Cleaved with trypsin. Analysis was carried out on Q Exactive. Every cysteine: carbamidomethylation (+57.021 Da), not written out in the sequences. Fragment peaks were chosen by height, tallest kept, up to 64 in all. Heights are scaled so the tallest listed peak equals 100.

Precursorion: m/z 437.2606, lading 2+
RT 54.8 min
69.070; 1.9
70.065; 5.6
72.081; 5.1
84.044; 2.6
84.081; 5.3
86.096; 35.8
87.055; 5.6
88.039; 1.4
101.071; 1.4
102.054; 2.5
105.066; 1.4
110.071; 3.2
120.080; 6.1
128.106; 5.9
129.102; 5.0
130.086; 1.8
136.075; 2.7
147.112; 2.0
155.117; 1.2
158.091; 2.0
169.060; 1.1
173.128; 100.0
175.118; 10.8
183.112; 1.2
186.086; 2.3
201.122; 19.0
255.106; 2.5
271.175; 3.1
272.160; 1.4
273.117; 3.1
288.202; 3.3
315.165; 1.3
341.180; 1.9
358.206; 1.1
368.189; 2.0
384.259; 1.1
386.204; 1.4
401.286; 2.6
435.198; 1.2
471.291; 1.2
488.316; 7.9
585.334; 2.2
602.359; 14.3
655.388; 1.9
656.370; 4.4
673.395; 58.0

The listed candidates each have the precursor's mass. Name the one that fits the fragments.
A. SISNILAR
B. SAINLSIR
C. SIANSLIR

It is C, SIANSLIR. b and y ion matches: 3 for A, 6 for B and 9 for C.

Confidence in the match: very strong
Fragment ions: y1 175.12, y2 288.20, y3 401.29, y4 488.32, y5 602.36, y6 673.40, b2 201.12, b3 272.16, b4 386.20, y1-NH3 158.09, y2-NH3 271.18, y3-NH3 384.26, y4-NH3 471.29, y5-NH3 585.33, y6-H2O 655.39, y6-NH3 656.37, b2-H2O 183.11, b4-H2O 368.19, a2 173.13, a4 358.21, internal AN 186.09, internal ANS-H2O 255.11, internal ANS 273.12, internal NSL 315.17, imm. L/I 86.10, imm. N 87.06